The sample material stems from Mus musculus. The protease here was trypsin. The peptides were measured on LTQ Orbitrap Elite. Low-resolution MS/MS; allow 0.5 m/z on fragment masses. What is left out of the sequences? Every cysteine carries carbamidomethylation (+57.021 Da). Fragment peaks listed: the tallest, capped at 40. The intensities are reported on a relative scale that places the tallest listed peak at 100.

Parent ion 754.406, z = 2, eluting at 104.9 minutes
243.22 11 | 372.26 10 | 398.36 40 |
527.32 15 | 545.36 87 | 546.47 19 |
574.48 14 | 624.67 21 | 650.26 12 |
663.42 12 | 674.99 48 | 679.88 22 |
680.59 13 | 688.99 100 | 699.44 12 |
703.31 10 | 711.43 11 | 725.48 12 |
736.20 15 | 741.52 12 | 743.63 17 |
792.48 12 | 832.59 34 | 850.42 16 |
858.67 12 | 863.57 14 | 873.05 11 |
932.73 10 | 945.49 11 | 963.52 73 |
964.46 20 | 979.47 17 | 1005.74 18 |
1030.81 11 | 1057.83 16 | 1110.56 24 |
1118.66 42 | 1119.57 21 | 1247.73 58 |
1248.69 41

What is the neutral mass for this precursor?
The neutral mass is 1506.797 Da, from (m/z − 1.00728) × 2.

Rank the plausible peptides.
KVGLFPTDFLEEI
Estimated confidence: near certain
Close rivals: none

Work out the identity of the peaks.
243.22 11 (y2-H2O) | 372.26 10 (y3-H2O or b7 2+) | 398.36 40 (b4) |
527.32 15 (b5-H2O) | 545.36 87 (b5) | 546.47 19 (b5 iso1) |
574.48 14 (unassigned) | 624.67 21 (unassigned) | 650.26 12 (y5) |
663.42 12 (unassigned) | 674.99 48 (unassigned) | 679.88 22 (unassigned) |
680.59 13 (unassigned) | 688.99 100 (b12 2+) | 699.44 12 (unassigned) |
703.31 10 (unassigned) | 711.43 11 (unassigned) | 725.48 12 (b7-H2O) |
736.20 15 (unassigned) | 741.52 12 (unassigned) | 743.63 17 (b7) |
792.48 12 (unassigned) | 832.59 34 (unassigned) | 850.42 16 (unassigned) |
858.67 12 (b8) | 863.57 14 (unassigned) | 873.05 11 (unassigned) |
932.73 10 (unassigned) | 945.49 11 (y8-H2O) | 963.52 73 (y8) |
964.46 20 (y8 iso1) | 979.47 17 (unassigned) | 1005.74 18 (unassigned) |
1030.81 11 (unassigned) | 1057.83 16 (unassigned) | 1110.56 24 (y9) |
1118.66 42 (b10) | 1119.57 21 (b10 iso1) | 1247.73 58 (b11) |
1248.69 41 (b11 iso1)

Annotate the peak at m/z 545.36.
The peak at m/z 545.36 is assigned to b5, which represents the first 5 residues (KVGLF), charge 1+.

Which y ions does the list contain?
y5, y8 and y9.

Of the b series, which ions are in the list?
b4, b5, b7, b8, b10, b11 and b12.

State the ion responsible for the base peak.
You are looking at b12 2+ at m/z 688.99, which corresponds to the first 12 residues (KVGLFPTDFLEE), charge 2+.